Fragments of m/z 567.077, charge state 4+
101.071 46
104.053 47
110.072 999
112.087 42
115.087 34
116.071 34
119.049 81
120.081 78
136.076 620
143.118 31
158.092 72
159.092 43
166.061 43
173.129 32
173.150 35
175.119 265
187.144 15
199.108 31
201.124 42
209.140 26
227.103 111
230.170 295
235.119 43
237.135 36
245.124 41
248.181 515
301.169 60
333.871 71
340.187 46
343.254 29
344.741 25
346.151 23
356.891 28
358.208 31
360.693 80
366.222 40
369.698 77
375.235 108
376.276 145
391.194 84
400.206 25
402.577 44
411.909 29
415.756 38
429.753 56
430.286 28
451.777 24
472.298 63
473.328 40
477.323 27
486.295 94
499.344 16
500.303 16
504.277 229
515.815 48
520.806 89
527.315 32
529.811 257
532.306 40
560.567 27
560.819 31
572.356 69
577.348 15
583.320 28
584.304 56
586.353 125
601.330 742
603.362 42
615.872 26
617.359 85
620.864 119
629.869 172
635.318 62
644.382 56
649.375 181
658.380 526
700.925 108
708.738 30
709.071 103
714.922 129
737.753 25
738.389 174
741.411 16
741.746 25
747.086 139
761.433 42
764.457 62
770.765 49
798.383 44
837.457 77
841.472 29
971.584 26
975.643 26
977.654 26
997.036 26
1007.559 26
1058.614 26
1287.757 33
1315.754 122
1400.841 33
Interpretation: (tmt)-RTGIGSGLSLSGIVHPELSR
Assignment confidence: 99%
Alternative assignments: none close
Modifications: a TMT 6/10/11-plex tag on the N-terminus; Chemical formula: C95[13C]4H170N29[15N]O30; Theoretical neutral mass: 2264.2804 Da; Share of listed intensity explained: 62%; Cleavages seen: 12 of 19; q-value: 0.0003; Protein match: Very long-chain specific acyl-CoA dehydrogenase, mitochondrial (Acadvl, P50544); Neutral mass: 2264.279 Da; Residues the ladder does not order: R1-G7, L18-S19
Explained peaks:
y1+	175.119
y3+	375.235
y4+	504.277
y5+	601.330
y5++	301.169
y6+	738.389
y6++	369.698
y7+	837.457
y9+	1007.559
b7++	429.753
b8+	971.584
b8++	486.295
b9+	1058.614
b9++	529.811
b10++	586.353
b11++	629.869
b12+	1315.754
b12++	658.380
b13++	714.922
b14++	764.457
y1-NH3+	158.092
y2-NH3+	245.124
y3-NH3+	358.208
y5-H2O+	583.320
y5-NH3+	584.304
y6-H2O++	360.693
b3-NH3+	527.315
b7-NH3+	841.472
b9-H2O++	520.806
b10-H2O++	577.348
b11-H2O++	620.864
b12-H2O++	649.375
a12+	1287.757
internal-LS-CO	173.129
internal-PE-CO	199.108
internal-LS	201.124
internal-VH-CO	209.140
internal-PE	227.103
internal-HP	235.119
internal-VH	237.135
internal-PEL	340.187
imm. H	110.072
imm. R-NH3	112.087
whole tag	230.170

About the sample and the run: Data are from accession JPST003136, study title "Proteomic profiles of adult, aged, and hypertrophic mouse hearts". Sampled organism(s): Mus musculus. Cleavage enzyme: trypsin. Fragment spectra were generated by HCD and measured on Q Exactive.